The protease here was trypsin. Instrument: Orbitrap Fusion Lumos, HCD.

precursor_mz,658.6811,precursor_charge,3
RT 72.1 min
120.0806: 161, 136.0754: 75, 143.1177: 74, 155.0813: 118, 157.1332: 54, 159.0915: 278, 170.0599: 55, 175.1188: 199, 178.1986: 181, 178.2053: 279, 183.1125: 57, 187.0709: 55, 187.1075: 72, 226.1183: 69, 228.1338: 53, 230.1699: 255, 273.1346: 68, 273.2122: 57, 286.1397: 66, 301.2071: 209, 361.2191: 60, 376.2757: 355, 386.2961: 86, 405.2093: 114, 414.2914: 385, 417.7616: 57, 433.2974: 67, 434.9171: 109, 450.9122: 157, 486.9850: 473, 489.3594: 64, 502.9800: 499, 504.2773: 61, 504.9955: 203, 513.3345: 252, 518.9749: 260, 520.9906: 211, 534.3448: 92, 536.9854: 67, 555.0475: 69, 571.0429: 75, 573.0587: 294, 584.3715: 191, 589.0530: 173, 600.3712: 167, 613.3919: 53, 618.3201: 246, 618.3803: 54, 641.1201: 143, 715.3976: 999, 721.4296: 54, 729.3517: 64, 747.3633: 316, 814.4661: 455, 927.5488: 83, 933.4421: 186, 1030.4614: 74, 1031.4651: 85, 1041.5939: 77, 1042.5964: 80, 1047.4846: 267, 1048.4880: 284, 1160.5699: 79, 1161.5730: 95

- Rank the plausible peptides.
  (tmt)-AIWN(deam)VINWENVTER - 99%

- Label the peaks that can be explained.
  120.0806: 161 ?, 136.0754: 75 ?, 143.1177: 74 ?, 155.0813: 118 ?, 157.1332: 54 ?, 159.0915: 278 imm(W), 170.0599: 55 ?, 175.1188: 199 y1, 178.1986: 181 ?, 178.2053: 279 ?, 183.1125: 57 ?, 187.0709: 55 ?, 187.1075: 72 ?, 226.1183: 69 ?, 228.1338: 53 internal IN, 230.1699: 255 intact tag, 273.1346: 68 ?, 273.2122: 57 a1, 286.1397: 66 ?, 301.2071: 209 b1, 361.2191: 60 ?, 376.2757: 355 ?, 386.2961: 86 a2, 405.2093: 114 y3, 414.2914: 385 b2, 417.7616: 57 ?, 433.2974: 67 ?, 434.9171: 109 ?, 450.9122: 157 ?, 486.9850: 473 ?, 489.3594: 64 ?, 502.9800: 499 ?, 504.2773: 61 y4, 504.9955: 203 ?, 513.3345: 252 ?, 518.9749: 260 ?, 520.9906: 211 ?, 534.3448: 92 ?, 536.9854: 67 ?, 555.0475: 69 ?, 571.0429: 75 ?, 573.0587: 294 ?, 584.3715: 191 ?, 589.0530: 173 ?, 600.3712: 167 b3, 613.3919: 53 ?, 618.3201: 246 y5, 618.3803: 54 ?, 641.1201: 143 ?, 715.3976: 999 b4, 721.4296: 54 ?, 729.3517: 64 y6-18, 747.3633: 316 y6, 814.4661: 455 b5, 927.5488: 83 b6, 933.4421: 186 y7, 1030.4614: 74 y8-17, 1031.4651: 85 y8-17+i, 1041.5939: 77 b7, 1042.5964: 80 b7+i, 1047.4846: 267 y8, 1048.4880: 284 y8+i, 1160.5699: 79 y9, 1161.5730: 95 y9+i

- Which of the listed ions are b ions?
  b1, b2, b3, b4, b5, b6 and b7.